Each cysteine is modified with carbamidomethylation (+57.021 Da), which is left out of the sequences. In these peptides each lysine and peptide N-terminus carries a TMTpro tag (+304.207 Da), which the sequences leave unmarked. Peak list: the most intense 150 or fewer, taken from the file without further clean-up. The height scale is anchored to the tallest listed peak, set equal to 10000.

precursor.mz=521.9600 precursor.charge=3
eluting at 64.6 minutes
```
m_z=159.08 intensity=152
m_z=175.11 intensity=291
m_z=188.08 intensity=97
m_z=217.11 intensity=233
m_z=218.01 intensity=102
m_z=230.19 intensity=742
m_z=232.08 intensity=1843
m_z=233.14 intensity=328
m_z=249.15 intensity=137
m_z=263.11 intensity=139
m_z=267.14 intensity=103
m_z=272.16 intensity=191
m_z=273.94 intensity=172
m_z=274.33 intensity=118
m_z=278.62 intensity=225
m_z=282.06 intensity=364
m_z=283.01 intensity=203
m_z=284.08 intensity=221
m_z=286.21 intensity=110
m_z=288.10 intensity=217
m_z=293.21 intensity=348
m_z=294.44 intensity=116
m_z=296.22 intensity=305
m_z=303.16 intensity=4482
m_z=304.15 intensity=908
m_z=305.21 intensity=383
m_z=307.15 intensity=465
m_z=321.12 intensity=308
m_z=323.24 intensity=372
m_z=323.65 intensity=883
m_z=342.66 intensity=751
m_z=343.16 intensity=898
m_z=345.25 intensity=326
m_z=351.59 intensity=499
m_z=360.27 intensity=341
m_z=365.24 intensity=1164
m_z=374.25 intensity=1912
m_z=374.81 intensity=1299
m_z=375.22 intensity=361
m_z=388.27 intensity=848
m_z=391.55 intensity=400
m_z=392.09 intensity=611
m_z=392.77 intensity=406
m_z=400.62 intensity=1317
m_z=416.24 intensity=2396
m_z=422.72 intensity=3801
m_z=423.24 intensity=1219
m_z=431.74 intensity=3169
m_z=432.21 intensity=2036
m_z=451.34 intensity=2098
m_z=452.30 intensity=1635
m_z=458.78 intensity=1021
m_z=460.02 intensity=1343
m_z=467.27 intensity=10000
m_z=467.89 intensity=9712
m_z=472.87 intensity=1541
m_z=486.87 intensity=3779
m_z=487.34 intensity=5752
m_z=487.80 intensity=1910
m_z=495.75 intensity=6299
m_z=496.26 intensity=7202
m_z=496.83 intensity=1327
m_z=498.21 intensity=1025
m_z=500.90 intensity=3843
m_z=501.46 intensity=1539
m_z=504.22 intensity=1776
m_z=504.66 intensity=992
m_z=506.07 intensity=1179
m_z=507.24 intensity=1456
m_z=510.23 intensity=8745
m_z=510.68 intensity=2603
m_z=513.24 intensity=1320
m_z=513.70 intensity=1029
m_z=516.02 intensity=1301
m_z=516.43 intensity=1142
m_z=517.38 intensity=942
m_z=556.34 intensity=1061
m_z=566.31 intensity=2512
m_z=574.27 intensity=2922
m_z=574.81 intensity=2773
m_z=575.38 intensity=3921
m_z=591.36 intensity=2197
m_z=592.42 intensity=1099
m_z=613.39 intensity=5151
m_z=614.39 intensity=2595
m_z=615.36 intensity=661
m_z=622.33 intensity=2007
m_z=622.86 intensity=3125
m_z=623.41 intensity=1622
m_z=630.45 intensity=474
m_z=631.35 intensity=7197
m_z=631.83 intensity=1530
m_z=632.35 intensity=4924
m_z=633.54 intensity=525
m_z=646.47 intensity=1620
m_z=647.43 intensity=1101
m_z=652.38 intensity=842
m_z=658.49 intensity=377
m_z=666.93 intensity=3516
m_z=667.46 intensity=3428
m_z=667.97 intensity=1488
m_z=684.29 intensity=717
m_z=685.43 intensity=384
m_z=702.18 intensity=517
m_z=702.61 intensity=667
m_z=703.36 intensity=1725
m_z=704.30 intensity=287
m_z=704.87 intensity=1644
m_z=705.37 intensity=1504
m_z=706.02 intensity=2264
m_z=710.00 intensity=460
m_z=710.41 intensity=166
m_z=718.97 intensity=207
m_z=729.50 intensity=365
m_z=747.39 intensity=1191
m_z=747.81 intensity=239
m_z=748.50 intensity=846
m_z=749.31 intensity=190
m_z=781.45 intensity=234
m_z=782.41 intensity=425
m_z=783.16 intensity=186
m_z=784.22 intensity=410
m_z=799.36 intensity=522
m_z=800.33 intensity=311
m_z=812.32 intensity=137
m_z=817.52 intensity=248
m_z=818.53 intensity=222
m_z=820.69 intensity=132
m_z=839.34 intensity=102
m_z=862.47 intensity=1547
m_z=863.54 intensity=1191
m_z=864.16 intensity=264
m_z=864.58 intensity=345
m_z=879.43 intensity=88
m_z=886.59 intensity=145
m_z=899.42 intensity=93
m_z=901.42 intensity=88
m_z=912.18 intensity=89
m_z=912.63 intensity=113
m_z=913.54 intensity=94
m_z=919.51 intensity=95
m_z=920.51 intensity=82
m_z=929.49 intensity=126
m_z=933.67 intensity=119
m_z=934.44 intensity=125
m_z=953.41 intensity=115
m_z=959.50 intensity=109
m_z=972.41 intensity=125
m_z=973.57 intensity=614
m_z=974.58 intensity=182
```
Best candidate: VELTDAGGTLAGR
Confidence: 0.99
Modified residues: only the fixed ones
Elemental formula: C60[13C]7H115N17[15N]2O23
Precursor error: -0.5 ppm
Intensity explained: 25%
Cleavages seen: 10 of 12
Protein: Putative oxygenase subunit (KY5_5431, A0A291QFF6)
Species: Streptomyces formicae
Peaks accounted for:
- y1, 175.11
- y2, 232.08
- y3, 303.16
- y4, 416.24
- y10 2+, 460.02
- b6 2+, 467.27
- b7-H2O 2+, 486.87
- b7 2+, 496.26
- y11 2+, 516.43
- y6, 574.27
- b9 2+, 574.81
- b10-H2O 2+, 622.33
- b10 2+, 631.83
- b3, 646.47
- b11 2+, 666.93
- b4-H2O, 729.50
- b4, 747.39
- y9-H2O, 799.36
- y9, 817.52
- b5, 862.47

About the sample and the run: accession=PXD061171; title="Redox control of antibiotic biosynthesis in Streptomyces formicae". Organism: Streptomyces formicae. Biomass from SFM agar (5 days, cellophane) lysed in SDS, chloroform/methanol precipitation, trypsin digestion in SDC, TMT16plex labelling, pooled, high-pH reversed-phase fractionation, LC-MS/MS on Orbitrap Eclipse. The proteins were cleaved with trypsin. Mass spectrometer: Orbitrap Eclipse. Fragmentation method: CID. Fragment m/z values are accurate only to about 0.5.